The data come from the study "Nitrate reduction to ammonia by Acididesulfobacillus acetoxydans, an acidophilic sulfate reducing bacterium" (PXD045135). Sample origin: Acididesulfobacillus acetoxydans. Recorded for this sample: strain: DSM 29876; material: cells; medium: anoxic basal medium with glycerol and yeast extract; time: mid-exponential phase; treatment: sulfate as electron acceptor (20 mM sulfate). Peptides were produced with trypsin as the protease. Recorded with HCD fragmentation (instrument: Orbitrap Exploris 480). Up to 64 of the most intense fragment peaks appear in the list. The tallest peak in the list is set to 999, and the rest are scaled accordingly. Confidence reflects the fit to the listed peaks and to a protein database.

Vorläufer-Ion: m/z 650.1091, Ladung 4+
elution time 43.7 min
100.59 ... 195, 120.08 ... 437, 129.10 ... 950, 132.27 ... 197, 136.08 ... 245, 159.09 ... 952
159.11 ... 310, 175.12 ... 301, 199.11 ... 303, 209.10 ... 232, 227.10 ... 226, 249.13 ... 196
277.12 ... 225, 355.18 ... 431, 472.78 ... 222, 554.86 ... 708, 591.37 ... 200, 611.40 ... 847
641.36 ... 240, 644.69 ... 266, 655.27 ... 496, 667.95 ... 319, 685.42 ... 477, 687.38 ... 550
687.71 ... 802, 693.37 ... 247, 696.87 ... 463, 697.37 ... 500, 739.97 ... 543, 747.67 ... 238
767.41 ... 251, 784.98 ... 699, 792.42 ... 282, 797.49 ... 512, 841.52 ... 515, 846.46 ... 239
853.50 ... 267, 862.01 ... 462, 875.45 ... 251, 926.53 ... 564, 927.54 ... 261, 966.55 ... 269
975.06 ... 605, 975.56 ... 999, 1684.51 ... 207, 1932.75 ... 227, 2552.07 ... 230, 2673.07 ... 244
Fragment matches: 120.08: immonium F; 159.09: immonium W; 159.11: a2; 175.12: y1; 199.11: EP-CO internal; 209.10: EP-H2O internal; 227.10: EP internal; 277.12: FE internal; 355.18: b3-H2O; 554.86: y9++; 611.40: y10++; 667.95: y11++; 693.37: y18+++; 739.97: y13++; 797.49: y14++; 853.50: y15-NH3++; 862.01: y15++; 926.53: y16++; 966.55: y17-NH3++; 975.06: y17++; 975.56: y17++ isotope
Proposed sequence: VSWFEPEEDGSILGQLIRPLRR
Assignment confidence: highly likely
Alternative assignments: -
Mods: none; Molecular formula: C117H185N33O34; Precursor error: +12.0 ppm; Share of listed intensity explained: 50%; Bond coverage: 10 of 21; Protein: Histidinol dehydrogenase (hisD, A0A8S0X6C4); Residues: 100-121; Residues the ladder does not order: V1-F4, G10-S11, G14-R21